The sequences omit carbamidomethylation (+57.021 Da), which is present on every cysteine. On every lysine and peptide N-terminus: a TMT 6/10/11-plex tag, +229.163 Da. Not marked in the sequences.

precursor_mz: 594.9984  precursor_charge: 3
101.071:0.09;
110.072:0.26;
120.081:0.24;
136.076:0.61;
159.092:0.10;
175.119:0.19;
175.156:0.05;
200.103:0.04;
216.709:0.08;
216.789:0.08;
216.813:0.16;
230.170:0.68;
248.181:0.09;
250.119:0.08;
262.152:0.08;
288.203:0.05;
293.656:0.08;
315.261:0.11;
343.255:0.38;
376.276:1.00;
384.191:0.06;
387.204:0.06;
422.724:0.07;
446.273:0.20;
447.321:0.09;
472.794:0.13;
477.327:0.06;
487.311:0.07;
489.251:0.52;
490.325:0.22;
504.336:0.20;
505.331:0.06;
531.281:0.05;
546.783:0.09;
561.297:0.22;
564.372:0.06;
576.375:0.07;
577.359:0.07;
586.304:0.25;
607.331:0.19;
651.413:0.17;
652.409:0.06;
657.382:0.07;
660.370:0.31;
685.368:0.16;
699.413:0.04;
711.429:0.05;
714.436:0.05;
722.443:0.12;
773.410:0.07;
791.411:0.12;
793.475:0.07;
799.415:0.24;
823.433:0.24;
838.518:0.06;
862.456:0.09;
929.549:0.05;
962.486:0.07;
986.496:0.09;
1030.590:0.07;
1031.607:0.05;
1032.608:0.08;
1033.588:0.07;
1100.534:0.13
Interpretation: EFTPSAQAAFQK
Assignment confidence: high
Molecular formula: C76[13C]8H129N17[15N]2O23
Monoisotopic mass: 1781.9718 Da
Intensity explained: 33%
Cleavages seen: 8 of 11
Labelled peaks: Q immonium (101.071), F immonium (120.081), tag ion (230.170), y1 (376.276), internal-PSAQ (384.191), y2-NH3 (487.311), y2 (504.336), b3 (607.331), y3 (651.413), y4 (722.443), b5-H2O (773.410), b5 (791.411), y5 (793.475), b6 (862.456)

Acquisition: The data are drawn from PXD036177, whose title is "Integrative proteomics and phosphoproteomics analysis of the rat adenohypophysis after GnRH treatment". The biological source of the sample is Rattus norvegicus. Conditions of this sample: material: adenohypophysis; multiplexed conditions: negative control and GnRH (gonadorelin) treated. Cleaved with trypsin. The measurements used Q Exactive HF as the mass spectrometer and HCD for fragmentation.